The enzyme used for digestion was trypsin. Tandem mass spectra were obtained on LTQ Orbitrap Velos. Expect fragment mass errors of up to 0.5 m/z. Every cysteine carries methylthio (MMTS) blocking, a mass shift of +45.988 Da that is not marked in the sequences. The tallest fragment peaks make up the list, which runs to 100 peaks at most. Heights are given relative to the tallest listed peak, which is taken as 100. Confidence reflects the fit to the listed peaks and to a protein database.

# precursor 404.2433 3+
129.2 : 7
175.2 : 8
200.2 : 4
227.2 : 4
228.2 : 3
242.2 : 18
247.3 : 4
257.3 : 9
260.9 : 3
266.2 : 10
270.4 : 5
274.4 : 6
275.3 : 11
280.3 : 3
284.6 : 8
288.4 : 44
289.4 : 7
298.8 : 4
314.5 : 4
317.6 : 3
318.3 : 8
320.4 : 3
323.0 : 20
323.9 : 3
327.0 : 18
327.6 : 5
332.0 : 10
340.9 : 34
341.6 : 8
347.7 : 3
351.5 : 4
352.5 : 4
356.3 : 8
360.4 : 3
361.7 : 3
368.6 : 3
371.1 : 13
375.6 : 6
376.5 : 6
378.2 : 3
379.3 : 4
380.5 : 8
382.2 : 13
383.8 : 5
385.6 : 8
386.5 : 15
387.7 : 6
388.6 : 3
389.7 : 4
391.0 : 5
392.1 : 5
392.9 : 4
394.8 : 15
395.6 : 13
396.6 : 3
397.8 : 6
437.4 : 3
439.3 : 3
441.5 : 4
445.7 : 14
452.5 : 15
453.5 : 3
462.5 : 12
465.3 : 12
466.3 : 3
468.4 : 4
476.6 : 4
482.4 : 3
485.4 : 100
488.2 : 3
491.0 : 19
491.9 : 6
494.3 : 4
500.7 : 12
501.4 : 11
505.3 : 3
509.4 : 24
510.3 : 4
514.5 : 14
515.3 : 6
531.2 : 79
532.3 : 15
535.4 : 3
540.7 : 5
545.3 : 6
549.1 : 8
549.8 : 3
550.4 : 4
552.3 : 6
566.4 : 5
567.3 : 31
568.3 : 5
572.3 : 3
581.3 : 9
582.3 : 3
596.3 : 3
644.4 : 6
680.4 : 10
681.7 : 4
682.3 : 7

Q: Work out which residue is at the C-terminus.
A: Arginine, R.

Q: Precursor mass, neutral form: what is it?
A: The calculation (m/z − 1.00728) × 3 returns 1209.708 Da.

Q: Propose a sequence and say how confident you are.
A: LKPEVLQDLR
P(correct): 99%
Other candidates: none

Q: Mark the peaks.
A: 175.2 y1 | 242.2 b2 | 266.2 y4++ | 275.3 b5-H2O++ | 340.9 b6++ | 462.5 b8++ | 485.4 y8++ | 531.2 y4 | 532.3 y4 isotope | 567.3 b5 | 568.3 b5 isotope | 644.4 y5 | 680.4 b6

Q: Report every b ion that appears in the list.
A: b2, b5, b6 and b8.